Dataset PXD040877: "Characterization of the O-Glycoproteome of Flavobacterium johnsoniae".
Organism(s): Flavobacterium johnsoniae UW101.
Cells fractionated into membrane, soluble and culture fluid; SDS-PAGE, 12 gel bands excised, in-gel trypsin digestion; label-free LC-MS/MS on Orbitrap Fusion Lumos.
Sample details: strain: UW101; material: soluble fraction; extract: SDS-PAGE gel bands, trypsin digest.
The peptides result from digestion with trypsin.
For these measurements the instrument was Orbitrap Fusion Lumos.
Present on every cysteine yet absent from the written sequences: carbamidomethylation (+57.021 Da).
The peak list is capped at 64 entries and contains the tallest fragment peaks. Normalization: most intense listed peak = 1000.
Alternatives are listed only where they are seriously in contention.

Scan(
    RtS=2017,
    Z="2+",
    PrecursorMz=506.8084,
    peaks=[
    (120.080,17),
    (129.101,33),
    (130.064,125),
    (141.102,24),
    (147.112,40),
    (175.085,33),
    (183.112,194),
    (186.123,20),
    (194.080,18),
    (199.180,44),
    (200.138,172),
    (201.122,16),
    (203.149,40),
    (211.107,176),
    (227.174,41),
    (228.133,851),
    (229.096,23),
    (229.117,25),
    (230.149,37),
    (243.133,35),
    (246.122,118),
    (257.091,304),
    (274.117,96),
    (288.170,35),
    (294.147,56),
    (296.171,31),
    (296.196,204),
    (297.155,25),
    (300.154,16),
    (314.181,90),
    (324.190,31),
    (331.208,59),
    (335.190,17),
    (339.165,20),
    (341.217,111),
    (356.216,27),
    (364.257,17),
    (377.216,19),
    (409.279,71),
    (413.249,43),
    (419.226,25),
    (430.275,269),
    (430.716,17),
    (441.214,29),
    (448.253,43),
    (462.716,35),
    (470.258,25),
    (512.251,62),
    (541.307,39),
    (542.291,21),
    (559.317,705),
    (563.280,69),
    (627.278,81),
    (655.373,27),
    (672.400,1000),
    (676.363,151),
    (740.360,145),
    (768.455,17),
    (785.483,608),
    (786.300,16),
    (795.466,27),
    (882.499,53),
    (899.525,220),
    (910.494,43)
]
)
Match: LNILEVQR[+28.0313] (90%)
Modified residues: dimethylation on R8
Formula: C45H81N13O13
Calculated monoisotopic mass: 1011.6077 Da
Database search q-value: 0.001
From protein: 1,4-dihydroxy-2-naphthoyl-CoA synthase (menB, A5FG70)
Residues: 97-104
Marked peaks: 186.123 y_1-NH3, 199.180 int(IL-CO), 200.138 a_2, 201.122 int(EV-CO), 203.149 y_1, 211.107 b_2-NH3, 227.174 int(IL), 228.133 b_2, 229.117 int(EV), 243.133 int(LE), 314.181 y_2-NH3, 324.190 b_3-NH3, 331.208 y_2, 341.217 b_3, 356.216 int(ILE), 413.249 y_3-NH3, 430.275 y_3, 470.258 int(NILE), 541.307 y_4-H2O, 542.291 y_4-NH3, 559.317 y_4, 655.373 y_5-NH3, 672.400 y_5, 768.455 y_6-NH3, 785.483 y_6, 882.499 y_7-NH3, 899.525 y_7